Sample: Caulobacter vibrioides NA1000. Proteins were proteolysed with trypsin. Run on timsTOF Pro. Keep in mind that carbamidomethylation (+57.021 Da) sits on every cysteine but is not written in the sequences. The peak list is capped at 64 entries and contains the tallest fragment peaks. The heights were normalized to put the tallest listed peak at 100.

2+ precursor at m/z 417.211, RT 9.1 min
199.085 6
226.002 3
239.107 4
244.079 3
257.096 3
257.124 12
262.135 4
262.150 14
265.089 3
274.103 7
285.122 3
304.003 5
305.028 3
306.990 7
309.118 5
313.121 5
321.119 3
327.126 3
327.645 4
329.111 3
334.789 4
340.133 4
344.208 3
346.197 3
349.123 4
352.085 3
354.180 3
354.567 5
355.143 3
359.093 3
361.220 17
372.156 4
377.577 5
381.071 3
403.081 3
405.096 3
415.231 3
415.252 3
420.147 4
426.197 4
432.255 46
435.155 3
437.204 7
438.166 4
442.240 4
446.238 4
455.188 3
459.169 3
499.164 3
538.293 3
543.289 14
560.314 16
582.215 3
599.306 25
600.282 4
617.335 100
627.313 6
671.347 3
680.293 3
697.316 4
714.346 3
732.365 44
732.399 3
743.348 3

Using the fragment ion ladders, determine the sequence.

The precursor appears at m/z 417.211 with charge 2+; its neutral mass is 832.407 Da.

From a start of water plus a proton (19.018), the y ions read from the C-terminal end:
y2 262.150: +243.132 = possibly D + K, or R + S
y3 361.220: +99.070 = V
y4 432.255: +71.035 = A
y5 560.314: +128.059 = Q
y6 617.335: +57.021 = G
y7 732.365: +115.030 = D
Going from the last y ion to the whole peptide (MH+): 101.05 = T

That gives TDGQAV(243.132 Da); these steps do not settle the rest.

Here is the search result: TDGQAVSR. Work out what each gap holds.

243.132: SR, 243.133 by calculation
Total: 832.404 Da calculated, 832.407 Da from the precursor.

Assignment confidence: firm, 99%
Labelled peaks: y6 617.335, y4 432.255, y7 732.365, y3 361.220, y5 560.314, y5-NH3 543.289, y2 262.150, GQA internal 257.124, b3 274.103, y4-NH3 415.231, b5-H2O 455.188, y7-H2O 714.346